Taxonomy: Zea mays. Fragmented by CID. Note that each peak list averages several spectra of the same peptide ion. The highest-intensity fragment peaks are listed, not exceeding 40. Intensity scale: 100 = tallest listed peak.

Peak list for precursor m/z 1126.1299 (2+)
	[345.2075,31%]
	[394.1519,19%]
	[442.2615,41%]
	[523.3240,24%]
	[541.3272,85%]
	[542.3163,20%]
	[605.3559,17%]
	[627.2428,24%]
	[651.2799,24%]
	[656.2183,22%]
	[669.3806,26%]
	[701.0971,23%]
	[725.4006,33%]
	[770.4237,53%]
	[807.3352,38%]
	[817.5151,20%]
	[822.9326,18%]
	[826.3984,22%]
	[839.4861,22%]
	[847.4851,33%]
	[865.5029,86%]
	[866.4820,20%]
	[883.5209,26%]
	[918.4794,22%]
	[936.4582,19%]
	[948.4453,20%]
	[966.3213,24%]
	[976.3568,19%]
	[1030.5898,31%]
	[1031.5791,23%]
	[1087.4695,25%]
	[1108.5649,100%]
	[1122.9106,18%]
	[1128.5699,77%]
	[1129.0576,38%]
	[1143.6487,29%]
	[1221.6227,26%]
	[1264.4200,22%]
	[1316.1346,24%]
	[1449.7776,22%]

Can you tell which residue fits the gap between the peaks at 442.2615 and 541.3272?
Delta = 99.0657; match: valine (V) (residue mass 99.0684).

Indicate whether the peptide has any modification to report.
Negative.

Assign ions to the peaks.
y3+ = 345.2075, y5+ = 605.3559, y9+ = 1108.5649, y10+ = 1221.6227, b4+ = 442.2615, b5+ = 541.3272, b6+ = 669.3806, b7+ = 770.4237, b8+ = 883.5209, b9+ = 1030.5898, b10+ = 1143.6487, y7-H2O+ = 936.4582, b5-H2O+ = 523.3240, b8-H2O+ = 865.5029, b8-NH3+ = 866.4820, int(PGYWF) = 651.2799, b9+ M+1 = 1031.5791

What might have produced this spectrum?
LIQSVQTIFIPGYWFLPTK
Assignment confidence: 0.99
Could also be: -

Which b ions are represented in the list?
b4, b5, b6, b7, b8, b9 and b10.

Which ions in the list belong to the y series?
y3, y5, y9 and y10.